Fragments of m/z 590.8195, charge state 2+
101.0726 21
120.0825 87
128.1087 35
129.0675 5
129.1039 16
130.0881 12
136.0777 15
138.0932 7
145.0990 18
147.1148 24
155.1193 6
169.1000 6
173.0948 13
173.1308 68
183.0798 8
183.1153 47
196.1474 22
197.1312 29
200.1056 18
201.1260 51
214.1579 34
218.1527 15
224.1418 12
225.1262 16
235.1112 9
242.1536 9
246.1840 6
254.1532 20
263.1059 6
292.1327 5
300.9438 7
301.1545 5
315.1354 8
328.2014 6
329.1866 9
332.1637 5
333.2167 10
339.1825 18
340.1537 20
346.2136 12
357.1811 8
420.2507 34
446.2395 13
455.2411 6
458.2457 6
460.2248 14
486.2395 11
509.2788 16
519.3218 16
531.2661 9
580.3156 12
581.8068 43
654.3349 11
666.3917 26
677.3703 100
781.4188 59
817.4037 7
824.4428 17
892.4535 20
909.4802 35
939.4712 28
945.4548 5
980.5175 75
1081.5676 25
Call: VTAQDFVSSVK
Conf.: confident, 99%
PTMs: none
Chemical formula: C52H85N13O18
Share of listed intensity explained: 56%
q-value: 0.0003
Observed mass: 1179.624 Da
Fragment annotation: 101.0726 is imm. Q; 120.0825 is imm. F; 129.1039 is y1-H2O; 130.0881 is y1-NH3; 145.0990 is int TA-CO; 147.1148 is y1; 173.0948 is int TA; 173.1308 is a2; 183.1153 is b2-H2O; 200.1056 is int AQ; 201.1260 is b2; 235.1112 is int DF-CO; 246.1840 is y2; 254.1532 is b3-H2O; 263.1059 is int DF; 301.1545 is int TAQ; 315.1354 is int AQD; 333.2167 is y3; 420.2507 is y4; 446.2395 is y8-H2O(2+); 455.2411 is y8(2+); 519.3218 is y5; 666.3917 is y6; 781.4188 is y7; 892.4535 is y8-NH3; 909.4802 is y8; 980.5175 is y9; 1081.5676 is y10

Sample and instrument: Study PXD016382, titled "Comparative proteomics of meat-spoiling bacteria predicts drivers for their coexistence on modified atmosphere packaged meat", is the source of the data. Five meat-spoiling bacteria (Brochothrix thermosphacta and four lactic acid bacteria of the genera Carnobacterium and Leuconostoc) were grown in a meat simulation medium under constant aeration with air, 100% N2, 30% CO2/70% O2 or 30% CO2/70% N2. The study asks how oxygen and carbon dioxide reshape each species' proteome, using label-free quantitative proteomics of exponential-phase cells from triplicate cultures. Cleavage enzyme: trypsin. Spectra were recorded on Q Exactive HF-X using HCD fragmentation.